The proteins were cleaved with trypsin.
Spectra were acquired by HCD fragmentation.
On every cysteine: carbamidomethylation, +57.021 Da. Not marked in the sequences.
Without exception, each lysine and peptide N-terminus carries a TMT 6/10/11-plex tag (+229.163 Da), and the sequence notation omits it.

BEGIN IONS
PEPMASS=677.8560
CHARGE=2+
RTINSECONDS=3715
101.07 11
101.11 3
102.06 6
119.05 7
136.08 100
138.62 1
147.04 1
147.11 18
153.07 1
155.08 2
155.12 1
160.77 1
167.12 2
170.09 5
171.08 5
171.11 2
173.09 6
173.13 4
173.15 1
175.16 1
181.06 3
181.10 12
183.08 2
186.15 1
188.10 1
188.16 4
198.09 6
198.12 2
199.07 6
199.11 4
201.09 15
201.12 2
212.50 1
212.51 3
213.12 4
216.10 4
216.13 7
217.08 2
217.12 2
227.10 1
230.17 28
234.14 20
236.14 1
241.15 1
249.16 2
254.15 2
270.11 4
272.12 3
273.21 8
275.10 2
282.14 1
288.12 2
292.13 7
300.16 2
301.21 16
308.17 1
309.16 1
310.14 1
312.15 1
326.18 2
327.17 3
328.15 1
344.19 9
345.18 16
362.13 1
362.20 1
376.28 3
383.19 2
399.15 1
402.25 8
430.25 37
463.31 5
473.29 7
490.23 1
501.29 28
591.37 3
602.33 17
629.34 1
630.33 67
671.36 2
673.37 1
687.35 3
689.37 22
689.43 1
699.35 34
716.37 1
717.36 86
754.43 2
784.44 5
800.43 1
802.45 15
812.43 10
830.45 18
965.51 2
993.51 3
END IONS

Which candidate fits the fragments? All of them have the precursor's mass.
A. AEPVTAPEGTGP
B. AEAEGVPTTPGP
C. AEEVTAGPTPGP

B - AEAEGVPTTPGP.

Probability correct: 95%
Peaks accounted for: 102.06 E immonium, 155.08 y2-H2O, 173.09 y2, 230.17 tag ion, 254.15 int GVP, 273.21 a1, 282.14 int PTT-H2O, 300.16 int PTT, 301.21 b1, 383.19 int EGVP, 402.25 a2, 430.25 b2, 473.29 a3, 501.29 b3, 602.33 a4, 630.33 b4, 687.35 b5